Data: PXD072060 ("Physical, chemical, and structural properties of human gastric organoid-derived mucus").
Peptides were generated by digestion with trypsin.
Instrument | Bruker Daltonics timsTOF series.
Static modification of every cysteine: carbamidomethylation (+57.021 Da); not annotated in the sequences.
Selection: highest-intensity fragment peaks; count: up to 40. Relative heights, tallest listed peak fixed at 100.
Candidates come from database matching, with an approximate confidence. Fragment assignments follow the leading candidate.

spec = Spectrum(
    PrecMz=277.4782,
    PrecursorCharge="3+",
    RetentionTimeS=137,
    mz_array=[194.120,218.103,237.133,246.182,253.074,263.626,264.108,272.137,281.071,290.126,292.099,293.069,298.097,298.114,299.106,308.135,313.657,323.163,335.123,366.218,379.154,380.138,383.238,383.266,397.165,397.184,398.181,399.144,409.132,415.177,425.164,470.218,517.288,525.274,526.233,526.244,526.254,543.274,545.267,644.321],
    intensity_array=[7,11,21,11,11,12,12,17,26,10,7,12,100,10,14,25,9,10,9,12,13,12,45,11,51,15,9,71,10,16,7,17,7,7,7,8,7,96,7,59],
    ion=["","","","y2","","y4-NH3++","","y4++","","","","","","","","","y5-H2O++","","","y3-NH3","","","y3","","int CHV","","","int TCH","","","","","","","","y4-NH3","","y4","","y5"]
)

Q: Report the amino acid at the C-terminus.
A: Lysine, i.e. K.

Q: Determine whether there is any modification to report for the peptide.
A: No, there is none to report.

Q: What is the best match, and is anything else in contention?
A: SVTCHVK (confidence 95%)